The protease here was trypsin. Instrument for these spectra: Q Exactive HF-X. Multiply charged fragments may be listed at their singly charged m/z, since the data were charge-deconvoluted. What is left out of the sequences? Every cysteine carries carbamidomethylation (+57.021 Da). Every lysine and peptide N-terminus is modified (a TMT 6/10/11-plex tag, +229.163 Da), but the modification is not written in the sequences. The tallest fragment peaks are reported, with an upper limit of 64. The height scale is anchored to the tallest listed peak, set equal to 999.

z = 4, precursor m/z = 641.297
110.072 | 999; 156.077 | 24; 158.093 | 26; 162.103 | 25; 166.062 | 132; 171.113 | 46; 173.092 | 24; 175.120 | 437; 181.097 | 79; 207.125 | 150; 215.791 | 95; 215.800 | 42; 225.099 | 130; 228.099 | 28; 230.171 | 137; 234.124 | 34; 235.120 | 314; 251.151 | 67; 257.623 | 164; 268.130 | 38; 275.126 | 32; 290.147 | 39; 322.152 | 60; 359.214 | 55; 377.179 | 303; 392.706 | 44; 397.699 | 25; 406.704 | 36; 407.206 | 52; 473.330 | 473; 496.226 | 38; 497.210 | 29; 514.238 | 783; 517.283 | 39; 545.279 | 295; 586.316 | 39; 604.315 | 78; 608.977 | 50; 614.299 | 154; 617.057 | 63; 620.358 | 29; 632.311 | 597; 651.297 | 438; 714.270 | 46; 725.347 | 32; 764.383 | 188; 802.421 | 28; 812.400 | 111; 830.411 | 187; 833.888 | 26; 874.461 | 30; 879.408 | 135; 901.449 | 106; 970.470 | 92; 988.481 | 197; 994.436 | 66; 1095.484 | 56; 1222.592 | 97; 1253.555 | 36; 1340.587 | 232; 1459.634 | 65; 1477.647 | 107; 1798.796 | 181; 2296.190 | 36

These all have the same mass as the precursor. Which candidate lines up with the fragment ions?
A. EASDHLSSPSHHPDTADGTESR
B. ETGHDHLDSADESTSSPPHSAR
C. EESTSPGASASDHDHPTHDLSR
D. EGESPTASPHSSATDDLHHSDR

Answer D: EGESPTASPHSSATDDLHHSDR. Matches (b and y ions) = 4 for A, 3 for B, 4 for C and 21 for D.

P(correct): 99%
Fragment matches: 110.072 imm(H), 158.093 y1-NH3, 173.092 TA internal, 175.120 y1, 207.125 PH-CO internal, 225.099 HS internal, 230.171 cleaved tag, 235.120 PH internal, 251.151 LH internal, 257.623 y4(2+), 275.126 HH internal, 290.147 y2, 322.152 SPH internal, 359.214 b1, 377.179 y3, 496.226 y4-H2O, 497.210 y4-NH3, 514.238 y4, 517.283 a3, 545.279 b3, 604.315 a4, 614.299 b4-H2O, 632.311 b4, 651.297 y5, 725.347 b13-H2O(2+), 764.383 y6, 802.421 a6, 812.400 b6-H2O, 830.411 b6, 879.408 y7, 901.449 b7, 970.470 b8-H2O, 988.481 b8, 994.436 y8, 1095.484 y9, 1222.592 b10, 1253.555 y11, 1340.587 y12, 1459.634 y13-H2O, 1477.647 y13, 1798.796 b16